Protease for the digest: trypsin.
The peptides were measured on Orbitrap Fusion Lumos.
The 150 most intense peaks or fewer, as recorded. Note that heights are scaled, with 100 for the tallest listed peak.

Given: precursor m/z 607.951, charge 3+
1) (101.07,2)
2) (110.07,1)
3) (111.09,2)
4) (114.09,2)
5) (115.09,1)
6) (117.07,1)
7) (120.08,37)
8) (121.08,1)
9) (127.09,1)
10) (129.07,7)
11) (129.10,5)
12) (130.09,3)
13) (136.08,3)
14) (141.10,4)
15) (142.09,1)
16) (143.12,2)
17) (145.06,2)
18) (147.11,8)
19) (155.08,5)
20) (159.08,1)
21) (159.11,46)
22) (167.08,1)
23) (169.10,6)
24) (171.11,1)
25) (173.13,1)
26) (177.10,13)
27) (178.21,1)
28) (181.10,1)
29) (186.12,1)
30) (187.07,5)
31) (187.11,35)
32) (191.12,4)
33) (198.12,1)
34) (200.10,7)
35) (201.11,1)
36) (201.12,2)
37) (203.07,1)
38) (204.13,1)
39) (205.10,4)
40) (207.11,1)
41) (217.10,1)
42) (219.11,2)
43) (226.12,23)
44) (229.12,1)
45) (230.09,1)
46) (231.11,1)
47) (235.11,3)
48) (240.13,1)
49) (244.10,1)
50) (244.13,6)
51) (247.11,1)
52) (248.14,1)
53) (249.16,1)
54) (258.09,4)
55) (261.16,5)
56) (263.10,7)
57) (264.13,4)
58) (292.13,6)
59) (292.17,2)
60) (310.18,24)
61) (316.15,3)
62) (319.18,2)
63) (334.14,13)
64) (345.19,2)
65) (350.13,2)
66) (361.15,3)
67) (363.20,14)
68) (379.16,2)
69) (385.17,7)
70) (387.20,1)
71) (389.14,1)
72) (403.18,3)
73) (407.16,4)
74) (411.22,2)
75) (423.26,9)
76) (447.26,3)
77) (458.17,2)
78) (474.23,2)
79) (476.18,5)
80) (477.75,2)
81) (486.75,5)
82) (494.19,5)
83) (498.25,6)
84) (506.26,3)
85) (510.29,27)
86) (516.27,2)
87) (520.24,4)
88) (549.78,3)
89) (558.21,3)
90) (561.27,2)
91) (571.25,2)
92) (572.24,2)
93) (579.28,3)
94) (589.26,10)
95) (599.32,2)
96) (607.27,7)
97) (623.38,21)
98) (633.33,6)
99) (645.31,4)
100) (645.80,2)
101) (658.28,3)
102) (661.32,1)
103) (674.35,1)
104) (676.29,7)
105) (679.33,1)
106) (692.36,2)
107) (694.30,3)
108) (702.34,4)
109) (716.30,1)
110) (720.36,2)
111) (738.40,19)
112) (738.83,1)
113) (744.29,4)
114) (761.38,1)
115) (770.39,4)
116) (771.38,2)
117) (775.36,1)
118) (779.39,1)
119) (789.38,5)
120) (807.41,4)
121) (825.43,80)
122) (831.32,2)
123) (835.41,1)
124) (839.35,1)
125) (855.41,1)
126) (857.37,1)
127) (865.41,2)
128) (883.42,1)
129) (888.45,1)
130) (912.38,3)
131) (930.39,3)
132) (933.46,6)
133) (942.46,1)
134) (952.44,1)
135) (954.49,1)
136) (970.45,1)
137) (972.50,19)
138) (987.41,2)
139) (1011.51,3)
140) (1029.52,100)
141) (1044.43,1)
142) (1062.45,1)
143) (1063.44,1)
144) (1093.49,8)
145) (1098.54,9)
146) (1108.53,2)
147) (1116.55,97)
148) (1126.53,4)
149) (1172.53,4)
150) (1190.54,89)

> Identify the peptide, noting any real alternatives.
* AGAFDAVPC[Carbamidomethyl]YHWSVGGK (99%)

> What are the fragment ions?
y1+ 147.11, y2+ 204.13, y3+ 261.16, y5+ 447.26, y6+ 633.33, y7+ 770.39, y8+ 933.46, y9+ 1093.49, y10+ 1190.54, y11++ 645.31, b2+ 129.07, b3+ 200.10, y1-H2O+ 129.10, y1-NH3+ 130.09, y2-H2O+ 186.12, y2-NH3+ 187.11, y3-NH3+ 244.13, y10-H2O+ 1172.53, a2+ 101.07, internal-AFD 334.14, internal-PC[Carbamidomethyl]YH 558.21, internal-PC[Carbamidomethyl]YHW 744.29, internal-PC[Carbamidomethyl]YHWS 831.32, immonium H 110.07, immonium F 120.08, immonium Y 136.08, immonium F isotope 121.08, b3+ isotope 201.11